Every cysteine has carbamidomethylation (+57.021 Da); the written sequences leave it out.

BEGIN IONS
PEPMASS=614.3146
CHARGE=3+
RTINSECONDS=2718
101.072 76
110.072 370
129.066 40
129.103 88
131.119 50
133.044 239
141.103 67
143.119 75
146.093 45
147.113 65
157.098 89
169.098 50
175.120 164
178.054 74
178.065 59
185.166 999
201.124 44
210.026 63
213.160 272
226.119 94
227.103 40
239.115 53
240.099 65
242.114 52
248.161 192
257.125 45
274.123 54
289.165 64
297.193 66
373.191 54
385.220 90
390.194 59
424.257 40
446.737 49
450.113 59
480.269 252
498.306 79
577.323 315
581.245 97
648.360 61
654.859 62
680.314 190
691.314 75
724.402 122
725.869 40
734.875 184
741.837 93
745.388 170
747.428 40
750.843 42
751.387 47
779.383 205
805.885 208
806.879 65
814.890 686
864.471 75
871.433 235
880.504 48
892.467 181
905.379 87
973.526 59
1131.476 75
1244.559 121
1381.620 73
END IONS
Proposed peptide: VLCCEWLRPELHTK
Est. probability: 65%
Alternatives: VLCCEWLRPEIHTK - 35%
Ions assigned (best match):
110.07  Imm-H
129.10  y1-H2O
133.04  Imm-C(cam)
147.11  y1
185.17  a2
213.16  b2
227.10  internal PE
239.12  internal HT
248.16  y2
274.12  internal LC
373.19  b3
385.22  y3
450.11  internal CCE
498.31  y4
654.86  y10++
724.40  y6
725.87  y11-H2O++
734.88  y11++
805.89  y12-H2O++
814.89  y12++
871.43  y13++
880.50  y7

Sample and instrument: The analysed material came from Homo sapiens. The sample: strain: U2OS; material: cells; method: Q Exactive HF; fraction: F2. Enzymatic digestion was performed using trypsin. Tandem mass spectra were obtained by HCD.